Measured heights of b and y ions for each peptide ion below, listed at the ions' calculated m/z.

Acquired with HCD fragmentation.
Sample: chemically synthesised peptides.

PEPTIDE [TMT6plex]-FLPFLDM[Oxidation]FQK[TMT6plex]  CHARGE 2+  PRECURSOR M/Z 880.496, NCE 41
(376.28 22) y1
(377.24 100) b1
(490.32 53) b2
(504.33 14) y2
(587.38 3) b3
(651.40 12) y3
(734.44 35) b4
(798.44 1) y4
(847.53 4) b5
(962.55 19) b6

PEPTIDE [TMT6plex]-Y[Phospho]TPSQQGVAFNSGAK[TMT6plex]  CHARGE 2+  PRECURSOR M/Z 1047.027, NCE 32
(376.28 65) y1
(447.31 17) y2
(473.20 77) b1
(504.33 39) y3
(574.25 100) b2
(591.37 42) y4
(705.41 53) y5
(758.33 20) b4
(760.41 10) y13 2+
(810.93 11) y14 2+
(852.48 56) y6
(886.39 28) b5
(923.51 80) y7
(1014.45 43) b6
(1022.58 16) y8
(1071.47 16) b7
(1079.60 53) y9
(1170.54 42) b8
(1207.66 26) y10
(1241.58 23) b9
(1335.72 11) y11
(1388.64 12) b10
(1422.75 8) y12
(1502.69 15) b11
(1519.81 56) y13
(1620.85 19) y14
(1717.78 12) b14

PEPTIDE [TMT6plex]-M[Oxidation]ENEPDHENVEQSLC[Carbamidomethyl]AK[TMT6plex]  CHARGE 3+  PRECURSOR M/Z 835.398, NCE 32
(304.18 2) y3 2+
(376.28 37) y1
(377.21 4) b1
(447.31 36) y2
(506.25 3) b2
(549.74 37) b7 2+
(607.34 86) y3
(614.26 54) b8 2+
(620.29 4) b3
(671.28 100) b9 2+
(720.43 43) y4
(720.82 44) b10 2+
(749.33 28) b4
(772.39 12) y11 2+
(785.34 40) b11 2+
(807.46 79) y5
(846.39 2) b5
(849.37 22) b12 2+
(878.43 9) y13 2+
(892.88 10) b13 2+
(935.52 54) y6
(949.43 5) b14 2+
(961.41 33) b6
(1064.56 71) y7
(1098.47 6) b7
(1163.63 17) y8
(1227.51 3) b8
(1277.67 26) y9
(1341.56 2) b9
(1406.71 9) y10
(1569.67 1) b11

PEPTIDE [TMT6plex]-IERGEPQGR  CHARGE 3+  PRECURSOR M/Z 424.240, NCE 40
(175.12 78) y1
(229.13 26) y4 2+
(232.14 18) y2
(314.70 18) b3 2+
(343.21 5) b4 2+
(343.25 17) b1
(360.20 15) y3
(400.21 18) y7 2+
(407.73 63) b5 2+
(456.26 11) b6 2+
(457.25 100) y4
(472.30 21) b2
(520.29 17) b7 2+
(548.80 15) b8 2+
(586.29 8) y5
(643.32 29) y6

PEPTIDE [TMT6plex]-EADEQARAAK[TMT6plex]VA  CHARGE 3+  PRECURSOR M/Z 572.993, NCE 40
(189.12 4) y2
(359.21 23) b1
(430.25 17) b2
(458.30 7) y7 2+
(515.26 14) b7 2+
(522.33 27) y8 2+
(545.28 100) b3
(546.38 15) y3
(586.85 79) y9 2+
(617.42 25) y4
(644.36 8) y10 2+
(674.32 44) b4
(679.88 27) y11 2+
(688.46 29) y5
(802.38 21) b5
(873.42 9) b6
(1171.59 6) b9

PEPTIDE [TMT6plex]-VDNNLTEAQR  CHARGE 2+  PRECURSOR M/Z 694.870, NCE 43
(175.12 89) y1
(303.18 13) y2
(329.24 34) b1
(374.21 60) y3
(444.27 63) b2
(503.26 12) y4
(558.31 34) b3
(604.30 15) y5
(672.35 100) b4
(717.39 12) y6
(785.44 26) b5
(831.43 7) y7
(886.48 15) b6
(945.47 51) y8
(1015.53 16) b7
(1060.50 16) y9
(1086.56 7) b8

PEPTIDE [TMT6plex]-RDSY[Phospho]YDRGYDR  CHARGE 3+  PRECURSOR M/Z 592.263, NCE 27
(175.12 100) y1
(251.15 6) b2 2+
(333.67 56) y5 2+
(386.27 7) b1
(501.30 22) b2
(510.23 10) y4
(555.23 8) b6 2+
(633.28 9) b7 2+
(637.75 38) y9 2+
(695.26 10) y10 2+
(800.84 75) b10 2+
(1109.45 12) b6

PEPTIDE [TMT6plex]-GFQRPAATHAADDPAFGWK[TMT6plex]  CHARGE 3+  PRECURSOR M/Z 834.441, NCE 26
(287.19 4) b1
(359.71 3) b4 2+
(376.28 63) y1
(434.26 3) b2
(479.28 4) b7 2+
(562.36 15) y2
(598.33 28) b9 2+
(619.38 40) y3
(633.85 26) b10 2+
(669.37 15) b11 2+
(718.42 10) b4
(722.36 4) y11 2+
(726.88 49) b12 2+
(766.44 25) y4
(784.39 100) b13 2+
(832.92 6) b14 2+
(837.48 15) y5
(868.44 9) b15 2+
(934.53 78) y6
(957.55 4) b7
(1049.56 15) y7
(1058.59 6) b8
(1164.59 14) y8
(1235.63 8) y9
(1306.66 8) y10
(1452.75 6) b12
(1567.78 12) b13

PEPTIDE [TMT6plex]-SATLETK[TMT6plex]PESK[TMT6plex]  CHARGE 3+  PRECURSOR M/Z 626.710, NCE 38
(317.20 26) b1
(376.28 18) y1
(388.24 21) b2
(463.31 34) y2
(489.29 24) b3
(523.83 11) y5 2+
(574.36 34) y6 2+
(592.35 8) y3
(595.36 47) b7 2+
(602.37 16) b4
(638.88 11) y7 2+
(689.40 100) y4
(695.42 11) y8 2+
(708.41 13) b9 2+
(731.41 24) b5
(745.95 11) y9 2+
(751.93 3) b10 2+
(781.46 11) y10 2+
(832.46 11) b6

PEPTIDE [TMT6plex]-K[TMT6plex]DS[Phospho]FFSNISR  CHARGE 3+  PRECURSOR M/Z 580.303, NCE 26
(175.12 29) y1
(262.15 3) y2
(294.22 5) b1 2+
(351.73 100) b2 2+
(375.24 2) y3
(435.23 11) b3 2+
(435.73 6) y7 2+
(489.28 4) y4
(576.31 12) y5
(582.30 6) b5 2+
(682.84 6) b7 2+
(723.38 7) y6
(739.38 4) b8 2+
(782.89 4) b9 2+
(870.45 15) y7
(1037.45 3) y8

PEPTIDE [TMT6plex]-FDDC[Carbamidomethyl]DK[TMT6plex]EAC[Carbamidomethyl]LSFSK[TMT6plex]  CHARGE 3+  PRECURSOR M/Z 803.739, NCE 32
(376.28 15) y1
(377.24 10) b1
(463.31 23) y2
(492.27 31) b2
(607.29 41) b3
(610.38 20) y3
(620.31 10) b6 2+
(684.83 42) b7 2+
(697.41 39) y4
(720.35 25) b8 2+
(764.43 100) y9 2+
(767.32 2) b4
(800.36 38) b9 2+
(810.49 17) y5
(821.95 4) y10 2+
(856.90 28) b10 2+
(882.35 53) b5
(900.42 22) b11 2+
(901.96 58) y11 2+
(959.48 32) y12 2+
(970.52 15) y6
(973.96 9) b12 2+
(1016.99 18) y13 2+
(1017.47 22) b13 2+
(1041.56 18) y7
(1170.60 7) y8
(1368.65 1) b7
(1439.69 1) b8

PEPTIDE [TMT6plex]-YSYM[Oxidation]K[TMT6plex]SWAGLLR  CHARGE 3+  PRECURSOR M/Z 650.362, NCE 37
(175.12 100) y1
(393.23 33) b1
(458.31 11) y4
(480.27 22) b2
(529.35 22) y5
(580.36 22) y8 2+
(643.33 22) b3
(715.42 22) y6
(746.39 11) b8 2+
(774.90 44) b9 2+
(802.46 33) y7
(831.44 22) b10 2+
(887.98 22) b11 2+